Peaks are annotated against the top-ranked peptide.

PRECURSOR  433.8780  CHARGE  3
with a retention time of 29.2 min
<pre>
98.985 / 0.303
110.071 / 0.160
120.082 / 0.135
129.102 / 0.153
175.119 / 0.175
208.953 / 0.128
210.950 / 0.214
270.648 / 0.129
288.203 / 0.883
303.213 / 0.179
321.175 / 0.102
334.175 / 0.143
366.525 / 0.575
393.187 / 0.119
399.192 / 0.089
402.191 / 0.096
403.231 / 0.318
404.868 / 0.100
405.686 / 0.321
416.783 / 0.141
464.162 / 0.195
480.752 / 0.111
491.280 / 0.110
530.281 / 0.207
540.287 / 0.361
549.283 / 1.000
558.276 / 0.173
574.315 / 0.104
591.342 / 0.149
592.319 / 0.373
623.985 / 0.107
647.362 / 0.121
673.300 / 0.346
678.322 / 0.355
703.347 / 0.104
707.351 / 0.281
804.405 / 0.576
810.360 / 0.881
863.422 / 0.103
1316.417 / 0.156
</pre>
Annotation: y1 (175.119), y2 (288.203), y3 (403.231), y4 (540.287), y4++ (270.648), y5 (703.347), y6 (804.405), y7++ (480.752), y8++ (549.283), y8+++ (366.525), y9+++ (404.868), int. HRTY (558.276), Imm-H (110.071)
Peptide call: SDHRTYHDLR
Assignment confidence: 0.99
Modifications: none; Theoretical neutral mass: 1298.6116 Da; Intensity explained: 45%; Cleavages seen: 9 of 9; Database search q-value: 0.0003; Source protein: Alpha-2-HS-glycoprotein (Ahsg, P29699); Protein's organism: Mus musculus; Specificity: one end was not made by the enzyme

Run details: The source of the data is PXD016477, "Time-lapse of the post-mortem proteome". The sample analysed here came from Mus musculus. Sample details: strain: CBB6F1; material: mandible (dentary); genotype: wild type; treatment: post-mortem at 21 °C; time: 24 h post-mortem. The protease here was trypsin. The experiment used Q Exactive as its mass spectrometer.